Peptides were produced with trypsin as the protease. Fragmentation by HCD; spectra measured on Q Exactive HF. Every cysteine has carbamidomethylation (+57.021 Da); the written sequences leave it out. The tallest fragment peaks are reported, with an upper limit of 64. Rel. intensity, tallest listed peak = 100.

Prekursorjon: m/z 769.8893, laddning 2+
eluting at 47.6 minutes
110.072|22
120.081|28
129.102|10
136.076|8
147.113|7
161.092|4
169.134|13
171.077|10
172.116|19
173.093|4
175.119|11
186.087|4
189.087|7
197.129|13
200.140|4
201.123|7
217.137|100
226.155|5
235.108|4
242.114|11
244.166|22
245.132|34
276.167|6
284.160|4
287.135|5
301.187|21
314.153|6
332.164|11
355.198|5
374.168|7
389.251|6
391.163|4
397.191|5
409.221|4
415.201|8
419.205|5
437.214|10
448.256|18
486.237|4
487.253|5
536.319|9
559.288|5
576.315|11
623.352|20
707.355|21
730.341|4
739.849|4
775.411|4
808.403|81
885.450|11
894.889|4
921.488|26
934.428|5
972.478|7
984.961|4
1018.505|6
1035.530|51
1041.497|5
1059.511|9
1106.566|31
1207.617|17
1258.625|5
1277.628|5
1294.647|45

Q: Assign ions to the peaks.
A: 120.081 [immonium F], 129.102 [y1-H2O], 147.113 [y1], 161.092 [int(ST-CO)], 171.077 [int(ST-H2O)], 173.093 [int(TA)], 186.087 [int(AN)], 189.087 [int(ST)], 201.123 [int(LS)], 217.137 [a2], 226.155 [y2-H2O], 244.166 [y2], 245.132 [b2], 284.160 [y3-NH3], 287.135 [int(TAN)], 301.187 [y3], 314.153 [b3-H2O], 332.164 [b3], 374.168 [int(STAN)], 415.201 [b4-H2O], 448.256 [y4], 486.237 [b5-H2O], 559.288 [y5-NH3], 576.315 [y5], 707.355 [y6], 808.403 [y7], 921.488 [y8], 1018.505 [y9-NH3], 1035.530 [y9], 1106.566 [y10], 1207.617 [y11], 1277.628 [y12-NH3], 1294.647 [y12]

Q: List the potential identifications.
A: MLSTANITMQFGPK
Confidence in the match: 0.99
Close rivals: none close

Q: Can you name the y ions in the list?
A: y1, y2, y3, y4, y5, y6, y7, y8, y9, y10, y11 and y12.

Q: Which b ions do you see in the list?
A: b2 and b3.